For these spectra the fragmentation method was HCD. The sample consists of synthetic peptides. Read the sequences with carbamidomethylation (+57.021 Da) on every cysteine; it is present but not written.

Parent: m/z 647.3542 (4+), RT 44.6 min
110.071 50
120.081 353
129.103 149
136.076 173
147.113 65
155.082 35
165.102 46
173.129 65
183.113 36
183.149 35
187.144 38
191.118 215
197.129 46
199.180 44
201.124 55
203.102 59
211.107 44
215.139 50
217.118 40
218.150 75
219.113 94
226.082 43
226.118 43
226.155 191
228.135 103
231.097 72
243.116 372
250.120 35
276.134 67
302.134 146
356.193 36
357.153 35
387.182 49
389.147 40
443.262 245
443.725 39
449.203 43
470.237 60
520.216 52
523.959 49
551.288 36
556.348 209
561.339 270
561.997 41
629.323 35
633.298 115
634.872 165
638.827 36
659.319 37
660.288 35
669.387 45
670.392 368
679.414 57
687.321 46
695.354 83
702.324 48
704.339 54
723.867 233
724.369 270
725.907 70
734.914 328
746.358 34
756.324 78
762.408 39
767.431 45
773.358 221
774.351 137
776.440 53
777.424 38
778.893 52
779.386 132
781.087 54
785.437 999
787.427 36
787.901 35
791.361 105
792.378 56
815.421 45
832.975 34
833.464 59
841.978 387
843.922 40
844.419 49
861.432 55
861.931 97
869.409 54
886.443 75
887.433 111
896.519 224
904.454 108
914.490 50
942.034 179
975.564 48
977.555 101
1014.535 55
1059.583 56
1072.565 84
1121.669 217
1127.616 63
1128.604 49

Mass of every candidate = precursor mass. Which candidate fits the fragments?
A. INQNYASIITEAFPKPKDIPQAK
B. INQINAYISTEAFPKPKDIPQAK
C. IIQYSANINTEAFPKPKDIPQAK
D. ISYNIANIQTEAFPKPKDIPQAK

Final answer: A, INQNYASIITEAFPKPKDIPQAK. b and y ions matched: 23 for A, 16 for B, 14 for C and 14 for D.

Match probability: 0.99
Matched peaks:
imm(F) 120.081
y1-H2O 129.103
imm(Y) 136.076
y1 147.113
internal IT-CO 187.144
internal AF-CO 191.118
internal IT-H2O 197.129
y2-NH3 201.124
internal TE-CO 203.102
b2-NH3 211.107
internal IT 215.139
y2 218.150
internal AF 219.113
internal PQ 226.118
internal PK 226.155
b2 228.135
internal TE 231.097
internal TEA 302.134
b3 356.193
internal NQN 357.153
y4 443.262
internal TEAF 449.203
b4 470.237
internal NQNY 520.216
y14+++ 523.959
y5 556.348
y10++ 561.339
b5 633.298
y11++ 634.872
y12++ 670.392
internal PKPKDI 679.414
b6 704.339
y13-H2O++ 725.907
y13++ 734.914
b7-H2O 773.358
y14++ 785.437
b7 791.361
y15-H2O++ 832.975
y15-NH3++ 833.464
y15++ 841.978
b8-H2O 886.443
b8-NH3 887.433
y8 896.519
b8 904.454
y17++ 942.034
y18++ 977.555
b19++ 1072.565
y10 1121.669